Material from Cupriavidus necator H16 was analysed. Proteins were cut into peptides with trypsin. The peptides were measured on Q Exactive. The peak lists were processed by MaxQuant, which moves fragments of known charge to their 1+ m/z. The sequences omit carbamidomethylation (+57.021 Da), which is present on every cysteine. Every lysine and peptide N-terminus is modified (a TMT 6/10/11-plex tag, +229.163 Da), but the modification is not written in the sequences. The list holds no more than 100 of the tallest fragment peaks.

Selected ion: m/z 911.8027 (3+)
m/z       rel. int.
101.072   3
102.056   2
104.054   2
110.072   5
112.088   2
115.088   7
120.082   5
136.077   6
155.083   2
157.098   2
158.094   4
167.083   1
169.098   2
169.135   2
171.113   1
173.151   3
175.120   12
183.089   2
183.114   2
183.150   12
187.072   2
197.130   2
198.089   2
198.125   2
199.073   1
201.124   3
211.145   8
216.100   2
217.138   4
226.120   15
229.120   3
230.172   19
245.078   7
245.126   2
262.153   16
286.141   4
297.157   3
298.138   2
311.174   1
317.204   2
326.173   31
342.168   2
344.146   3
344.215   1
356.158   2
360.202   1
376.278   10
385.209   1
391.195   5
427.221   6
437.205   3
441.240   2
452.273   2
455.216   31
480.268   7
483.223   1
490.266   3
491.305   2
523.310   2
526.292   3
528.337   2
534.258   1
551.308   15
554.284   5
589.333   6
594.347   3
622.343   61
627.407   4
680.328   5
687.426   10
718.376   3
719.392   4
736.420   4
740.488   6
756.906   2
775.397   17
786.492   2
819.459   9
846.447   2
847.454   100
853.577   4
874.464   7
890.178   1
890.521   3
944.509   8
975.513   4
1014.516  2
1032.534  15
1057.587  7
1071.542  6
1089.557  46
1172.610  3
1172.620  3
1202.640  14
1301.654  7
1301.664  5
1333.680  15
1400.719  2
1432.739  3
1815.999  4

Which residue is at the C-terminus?
Arginine, i.e. R.

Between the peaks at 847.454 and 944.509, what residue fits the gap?
Between the peaks lies a gap of 97.055, matching proline (P), for which the residue mass is 97.053.

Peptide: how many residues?
It has 24 residues.

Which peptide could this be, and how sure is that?
  SYAAPQPLDEVMIGGTVGEVVESR | almost certain

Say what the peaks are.
101.072 is imm(Q), 102.056 is imm(E), 104.054 is imm(M), 112.088 is imm(R-17), 136.077 is imm(Y), 157.098 is internal VG, 158.094 is y1-17, 169.098 is internal AP, 171.113 is internal IG, 175.120 is y1, 183.114 is internal TV-18, 183.150 is internal PL-28, 187.072 is internal GE, 198.089 is internal GGT-18, 198.125 is internal PQ-28, 201.124 is internal TV, 211.145 is internal PL, 216.100 is internal GGT, 226.120 is internal PQ, 229.120 is internal LD, 230.172 is whole tag, 245.078 is internal DE, 245.126 is y2-17, 262.153 is y2, 286.141 is internal VGE, 297.157 is internal APQ, 317.204 is b1, 326.173 is internal PLD, 344.146 is internal DEV, 385.209 is internal VGEV, 391.195 is y3, 452.273 is a2, 455.216 is internal PLDE, 480.268 is b2, 490.266 is y4, 523.310 is a3, 551.308 is b3, 554.284 is internal PLDEV, 589.333 is y5, 594.347 is a4, 622.343 is b4, 680.328 is internal PQPLDE, 718.376 is y6, 719.392 is b5, 775.397 is y7, 819.459 is a6, 847.454 is b6, 874.464 is y8, 944.509 is b7, 975.513 is y9, 1014.516 is y10-18, 1032.534 is y10, 1057.587 is b8, 1071.542 is y11-18, 1089.557 is y11, 1172.620 is b9, 1202.640 is y12, 1301.654 is b10, 1333.680 is y13, 1400.719 is b11, 1432.739 is y14

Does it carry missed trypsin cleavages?
None present.

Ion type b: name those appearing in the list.
b1, b2, b3, b4, b5, b6, b7, b8, b9, b10 and b11.